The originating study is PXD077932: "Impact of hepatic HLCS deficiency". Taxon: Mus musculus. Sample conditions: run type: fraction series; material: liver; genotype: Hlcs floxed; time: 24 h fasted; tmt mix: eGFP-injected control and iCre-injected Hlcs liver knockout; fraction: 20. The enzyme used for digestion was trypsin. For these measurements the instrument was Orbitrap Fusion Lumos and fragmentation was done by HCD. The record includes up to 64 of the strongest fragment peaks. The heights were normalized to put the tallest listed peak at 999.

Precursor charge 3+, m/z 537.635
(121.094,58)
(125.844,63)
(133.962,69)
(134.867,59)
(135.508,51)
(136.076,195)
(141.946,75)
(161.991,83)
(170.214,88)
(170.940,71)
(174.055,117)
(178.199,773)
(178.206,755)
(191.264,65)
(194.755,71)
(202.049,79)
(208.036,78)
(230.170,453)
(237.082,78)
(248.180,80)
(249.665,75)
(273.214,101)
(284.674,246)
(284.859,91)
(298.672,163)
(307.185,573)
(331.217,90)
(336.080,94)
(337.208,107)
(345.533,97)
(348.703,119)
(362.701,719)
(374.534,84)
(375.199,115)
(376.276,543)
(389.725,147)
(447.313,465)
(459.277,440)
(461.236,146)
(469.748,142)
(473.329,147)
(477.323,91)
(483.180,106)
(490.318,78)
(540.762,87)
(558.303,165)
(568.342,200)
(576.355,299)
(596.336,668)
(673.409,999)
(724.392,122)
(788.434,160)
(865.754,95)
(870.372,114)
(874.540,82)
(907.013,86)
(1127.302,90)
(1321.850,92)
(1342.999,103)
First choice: [+229.1629]-TQHQVDPEAK[+229.1629]
ID confidence: very strong, 99%
Chemical formula: C64[13C]8H117N17[15N]2O22
Monoisotopic mass: 1609.8830 Da
Cleavages seen: 9 of 9
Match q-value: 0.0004
Organism: Mus musculus
Explained peaks: 376.276 y1, 447.313 y2, 576.355 y3, 673.409 y4, 337.208 y4++, 788.434 y5, 331.217 b1, 459.277 b2, 596.336 b3, 298.672 b3++, 724.392 b4, 362.701 b4++, 469.748 b6++, 461.236 b6-NH3++, 568.342 a3, 230.170 whole tag